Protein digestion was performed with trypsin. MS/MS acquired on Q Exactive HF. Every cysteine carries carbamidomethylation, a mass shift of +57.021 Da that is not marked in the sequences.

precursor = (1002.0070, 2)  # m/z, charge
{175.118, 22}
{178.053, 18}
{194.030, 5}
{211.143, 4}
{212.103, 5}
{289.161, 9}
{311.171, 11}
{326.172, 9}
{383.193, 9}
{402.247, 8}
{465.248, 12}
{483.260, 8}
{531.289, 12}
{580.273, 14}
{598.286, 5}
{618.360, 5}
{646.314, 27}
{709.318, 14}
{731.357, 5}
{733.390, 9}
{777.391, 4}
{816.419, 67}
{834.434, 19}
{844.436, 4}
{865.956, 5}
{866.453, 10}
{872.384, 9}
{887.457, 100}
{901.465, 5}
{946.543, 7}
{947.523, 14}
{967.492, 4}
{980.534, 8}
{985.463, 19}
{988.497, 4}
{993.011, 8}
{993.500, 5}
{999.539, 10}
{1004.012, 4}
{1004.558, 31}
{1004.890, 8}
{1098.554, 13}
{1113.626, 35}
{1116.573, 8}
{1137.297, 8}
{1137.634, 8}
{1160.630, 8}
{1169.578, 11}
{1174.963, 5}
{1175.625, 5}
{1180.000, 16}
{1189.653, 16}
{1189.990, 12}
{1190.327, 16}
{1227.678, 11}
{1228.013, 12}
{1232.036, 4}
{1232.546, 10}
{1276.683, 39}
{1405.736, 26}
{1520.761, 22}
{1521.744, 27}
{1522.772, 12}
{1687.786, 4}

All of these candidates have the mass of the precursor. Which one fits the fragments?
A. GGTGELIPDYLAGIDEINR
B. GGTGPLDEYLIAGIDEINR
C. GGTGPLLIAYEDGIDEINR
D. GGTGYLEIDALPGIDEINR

B, i.e. GGTGPLDEYLIAGIDEINR.

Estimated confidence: 99%
Peak labels:
y(1)	175.118
y(2)	289.161
y(3)	402.247
y(4)	531.289
y(5)	646.314
y(7)	816.419
y(8)	887.457
y(10)	1113.626
y(11)	1276.683
y(12)	1405.736
y(13)	1520.761
y(15)^2	865.956
b(6)	483.260
b(7)	598.286
b(11)	1116.573
b(6)-H2O	465.248
b(7)-H2O	580.273
b(8)-H2O	709.318
b(9)-H2O	872.384
b(10)-H2O	985.463
b(11)-H2O	1098.554
b(12)-H2O	1169.578
prec-H2O^2	993.011
prec-NH3^2	993.500
internal PL	211.143
internal PLD	326.172
internal GPLD	383.193
internal PLDEYL	731.357
y(15)^2 isotope	866.453